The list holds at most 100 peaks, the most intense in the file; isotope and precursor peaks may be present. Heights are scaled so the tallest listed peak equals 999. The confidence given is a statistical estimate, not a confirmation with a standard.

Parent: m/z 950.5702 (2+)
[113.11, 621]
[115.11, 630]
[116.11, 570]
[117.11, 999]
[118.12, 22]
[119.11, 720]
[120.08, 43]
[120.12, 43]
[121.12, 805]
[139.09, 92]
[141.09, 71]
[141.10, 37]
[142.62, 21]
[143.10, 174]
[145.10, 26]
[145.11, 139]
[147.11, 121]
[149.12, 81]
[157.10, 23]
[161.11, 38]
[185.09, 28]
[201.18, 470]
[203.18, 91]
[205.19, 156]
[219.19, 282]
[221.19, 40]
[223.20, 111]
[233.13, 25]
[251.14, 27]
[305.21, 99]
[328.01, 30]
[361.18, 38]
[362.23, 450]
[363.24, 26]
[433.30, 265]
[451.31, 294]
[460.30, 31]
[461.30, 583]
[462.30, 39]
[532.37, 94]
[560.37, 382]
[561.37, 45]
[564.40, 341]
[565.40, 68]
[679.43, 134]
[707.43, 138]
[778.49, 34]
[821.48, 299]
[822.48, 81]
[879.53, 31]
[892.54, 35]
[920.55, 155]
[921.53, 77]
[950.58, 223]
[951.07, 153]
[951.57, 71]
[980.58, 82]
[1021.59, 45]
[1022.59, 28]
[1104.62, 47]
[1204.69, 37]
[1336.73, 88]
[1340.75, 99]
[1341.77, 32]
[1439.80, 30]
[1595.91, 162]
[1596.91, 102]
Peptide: [iTRAQ8plex]-GVVFNVTTVDLK[iTRAQ8plex]
Estimated probability: 0.99
Modified residues: an iTRAQ 8-plex tag on the N-terminus and an iTRAQ 8-plex tag on K12
Chemical formula: C73[13C]14H146N20[15N]2O24
Error: -1.7 ppm
Cleavages seen: 11 of 11
Fragment matches: 113.11: reporter, 115.11: reporter, 116.11: reporter, 117.11: reporter, 118.12: reporter, 119.11: reporter, 120.12: reporter, 121.12: reporter, 305.21: whole tag, 361.18: internal VFN, 362.23: b1, 433.30: a2, 451.31: y1, 461.30: b2, 462.30: b2 M+1, 532.37: a3, 560.37: b3, 561.37: b3 M+1, 564.40: y2, 565.40: y2 M+1, 679.43: y3, 707.43: b4, 778.49: y4, 821.48: b5, 822.48: b5 M+1, 879.53: y5, 892.54: a6, 920.55: b6, 980.58: y6, 1021.59: b7, 1022.59: b7 M+1, 1104.62: b8-H2O, 1204.69: b9-NH3, 1336.73: b10, 1340.75: y9, 1341.77: y9 M+1

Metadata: Proteins were subjected to digestion with trypsin. The measurements were made on Q Exactive.